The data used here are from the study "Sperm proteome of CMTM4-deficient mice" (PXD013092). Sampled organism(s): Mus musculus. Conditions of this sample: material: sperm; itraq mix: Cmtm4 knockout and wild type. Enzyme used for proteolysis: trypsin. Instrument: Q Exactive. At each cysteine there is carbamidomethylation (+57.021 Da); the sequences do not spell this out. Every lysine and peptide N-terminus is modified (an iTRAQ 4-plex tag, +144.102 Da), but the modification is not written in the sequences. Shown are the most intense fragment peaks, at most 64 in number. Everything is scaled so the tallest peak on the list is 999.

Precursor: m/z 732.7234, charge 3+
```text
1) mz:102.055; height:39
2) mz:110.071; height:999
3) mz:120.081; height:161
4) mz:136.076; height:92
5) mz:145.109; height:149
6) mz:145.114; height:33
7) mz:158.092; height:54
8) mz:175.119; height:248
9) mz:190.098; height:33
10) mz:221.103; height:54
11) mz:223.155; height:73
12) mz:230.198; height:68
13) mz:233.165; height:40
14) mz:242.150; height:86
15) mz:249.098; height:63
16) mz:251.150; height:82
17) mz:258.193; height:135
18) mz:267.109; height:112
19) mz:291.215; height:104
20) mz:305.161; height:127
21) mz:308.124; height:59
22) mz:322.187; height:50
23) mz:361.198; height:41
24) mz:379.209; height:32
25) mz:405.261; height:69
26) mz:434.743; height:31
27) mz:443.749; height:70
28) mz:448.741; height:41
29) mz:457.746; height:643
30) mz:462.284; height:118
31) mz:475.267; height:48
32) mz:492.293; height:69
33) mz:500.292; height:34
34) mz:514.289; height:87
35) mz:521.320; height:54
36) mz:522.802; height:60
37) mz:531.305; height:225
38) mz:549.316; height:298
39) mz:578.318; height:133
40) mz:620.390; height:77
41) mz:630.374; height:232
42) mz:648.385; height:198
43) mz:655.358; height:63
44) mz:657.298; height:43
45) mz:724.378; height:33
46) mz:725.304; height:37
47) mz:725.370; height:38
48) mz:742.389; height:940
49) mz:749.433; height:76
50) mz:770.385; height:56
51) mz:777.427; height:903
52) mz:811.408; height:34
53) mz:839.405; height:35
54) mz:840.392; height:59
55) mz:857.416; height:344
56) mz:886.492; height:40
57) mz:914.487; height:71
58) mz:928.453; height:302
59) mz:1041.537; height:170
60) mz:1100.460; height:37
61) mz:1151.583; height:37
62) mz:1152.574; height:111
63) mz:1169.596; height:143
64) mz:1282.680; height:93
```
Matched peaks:
- y1 +R, 175.119
- y2 +F, 322.187
- y4 +GL, 492.293
- y5 +Y, 655.358
- y6 +S, 742.389
- y7 +N[Deamidated], 857.416
- y8 +A, 928.453
- y9 +L, 1041.537
- y10 +Q, 1169.596
- y11 +L, 1282.680
- b1 +L, 258.193
- b2 +F, 405.261
- b3 +G, 462.284
- b4 +S, 549.316
- b5 +V, 648.385
- b6 +E, 777.427
- b7 +H, 914.487
- b7 2+, 457.746
- b8 2+ +L, 514.289
- b9 2+ +Q, 578.318
- y1-NH3, 158.092
- y2-NH3, 305.161
- y4-NH3, 475.267
- y6-H2O, 724.378
- y7-H2O, 839.405
- y7-NH3, 840.392
- y10-H2O, 1151.583
- y10-NH3, 1152.574
- b4-H2O, 531.305
- b5-H2O, 630.374
- b7-H2O 2+, 448.741
- a1, 230.198
- a4, 521.320
- a5, 620.390
- a6, 749.433
- a7, 886.492
- HL-CO internal, 223.155
- LQ internal, 242.150
- EH-H2O internal, 249.098
- HL internal, 251.150
- EH internal, 267.109
- SYG internal, 308.124
- HLQ internal, 379.209
- imm E, 102.055
- imm H, 110.071
- imm F, 120.081
- imm Y, 136.076
- tag ion, 145.109
Best hit: LFGSVEHLQLAN[Deamidated]SYGLFR (prob. 99%)
PTMs: deamidation on N12; Chemical formula: C99[13C]3H154N25[15N]O28; Monoisotopic mass: 2195.1497 Da; Share of listed intensity explained: 92%; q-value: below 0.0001